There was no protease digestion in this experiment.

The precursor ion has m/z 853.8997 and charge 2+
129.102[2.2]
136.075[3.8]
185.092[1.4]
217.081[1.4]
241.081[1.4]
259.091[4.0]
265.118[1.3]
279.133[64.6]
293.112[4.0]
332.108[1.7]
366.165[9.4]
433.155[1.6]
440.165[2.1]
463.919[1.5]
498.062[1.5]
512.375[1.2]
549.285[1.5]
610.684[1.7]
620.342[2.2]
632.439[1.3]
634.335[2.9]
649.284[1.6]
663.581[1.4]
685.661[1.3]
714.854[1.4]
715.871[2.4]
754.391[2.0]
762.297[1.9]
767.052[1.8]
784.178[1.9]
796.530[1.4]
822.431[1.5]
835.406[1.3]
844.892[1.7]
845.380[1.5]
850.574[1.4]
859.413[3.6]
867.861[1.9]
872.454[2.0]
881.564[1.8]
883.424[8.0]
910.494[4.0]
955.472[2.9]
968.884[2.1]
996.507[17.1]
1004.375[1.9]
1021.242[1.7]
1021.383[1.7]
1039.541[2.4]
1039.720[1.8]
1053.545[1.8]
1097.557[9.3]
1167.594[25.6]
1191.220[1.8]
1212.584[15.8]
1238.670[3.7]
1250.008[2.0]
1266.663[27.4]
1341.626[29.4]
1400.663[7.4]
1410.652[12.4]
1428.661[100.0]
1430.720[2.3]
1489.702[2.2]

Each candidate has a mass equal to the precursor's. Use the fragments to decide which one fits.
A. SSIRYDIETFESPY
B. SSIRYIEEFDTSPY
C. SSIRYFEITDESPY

C
The matched b and y ions number 5 for A, 4 for B and 10 for C.

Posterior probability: 99%
Explained peaks:
y2 279.133
y3 366.165
b6 754.391
b7 883.424
b8 996.507
b9 1097.557
b9++ 549.285
b10 1212.584
b11 1341.626
b12 1428.661
b12-H2O 1410.652
a12 1400.663
precursor-H2O++ 844.892
precursor-NH3++ 845.380
internal SP 185.092
internal TD 217.081
internal DES 332.108
internal TDES 433.155
immonium Y 136.075
Likely also present: TPEELRAIEQVYEE, charge 2, m/z 853.42; its peaks: y3 440.165, b8 910.494, b9 1039.541, b10 1167.594, b11 1266.663